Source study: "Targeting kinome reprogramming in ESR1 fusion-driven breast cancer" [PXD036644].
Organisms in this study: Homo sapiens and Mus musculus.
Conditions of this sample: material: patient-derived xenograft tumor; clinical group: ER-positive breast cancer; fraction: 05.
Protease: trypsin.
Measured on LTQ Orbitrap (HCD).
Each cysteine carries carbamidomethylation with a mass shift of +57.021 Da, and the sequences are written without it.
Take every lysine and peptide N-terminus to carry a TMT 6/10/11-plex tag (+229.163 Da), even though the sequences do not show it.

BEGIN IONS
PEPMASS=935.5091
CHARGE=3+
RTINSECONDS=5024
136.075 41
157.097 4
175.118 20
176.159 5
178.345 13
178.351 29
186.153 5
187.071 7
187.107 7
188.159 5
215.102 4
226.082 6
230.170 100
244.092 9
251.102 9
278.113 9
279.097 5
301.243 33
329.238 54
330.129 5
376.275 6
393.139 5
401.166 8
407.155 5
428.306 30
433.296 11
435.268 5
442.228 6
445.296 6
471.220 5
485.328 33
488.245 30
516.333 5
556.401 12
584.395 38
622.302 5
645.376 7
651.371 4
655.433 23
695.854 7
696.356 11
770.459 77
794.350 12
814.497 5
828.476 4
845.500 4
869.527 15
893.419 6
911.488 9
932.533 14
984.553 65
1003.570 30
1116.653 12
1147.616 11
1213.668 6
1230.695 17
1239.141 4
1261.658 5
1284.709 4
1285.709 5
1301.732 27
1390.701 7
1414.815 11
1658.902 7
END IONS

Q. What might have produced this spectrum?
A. VVGVADVDYNELANIASKPSER
Posterior probability: 0.99
Competing matches: -

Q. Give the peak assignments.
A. imm(Y) (136.08); internal-VG (157.10); y1 (175.12); internal-AD (187.07); internal-DV-CO (187.11); internal-DV (215.10); internal-NE-H2O (226.08); whole tag (230.17); internal-NE (244.09); internal-DY-CO (251.10); internal-YN (278.11); internal-DY (279.10); a1 (301.24); b1 (329.24); internal-DVD (330.13); internal-DYN (393.14); internal-ADVD (401.17); internal-YNE (407.16); b2 (428.31); internal-SK (445.30); y4-NH3 (471.22); b3 (485.33); y4 (488.25); internal-ASK (516.33); a4 (556.40); b4 (584.40); y10++ (651.37); b5 (655.43); b6 (770.46); y5-NH3 (828.48); y5 (845.50); b7 (869.53); y6 (932.53); b8 (984.55); y7 (1003.57); y8 (1116.65); b9 (1147.62); y9-NH3 (1213.67); y9 (1230.70); b10 (1261.66); y10-NH3 (1284.71); y10-NH3 isotope (1285.71); y10 (1301.73); b11 (1390.70); y11 (1414.82)

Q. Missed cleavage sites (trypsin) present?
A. No, none.

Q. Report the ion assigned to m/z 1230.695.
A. The identity of the m/z 1230.695 peak is y9: the last 9 residues (NIASKPSER), charge 1+.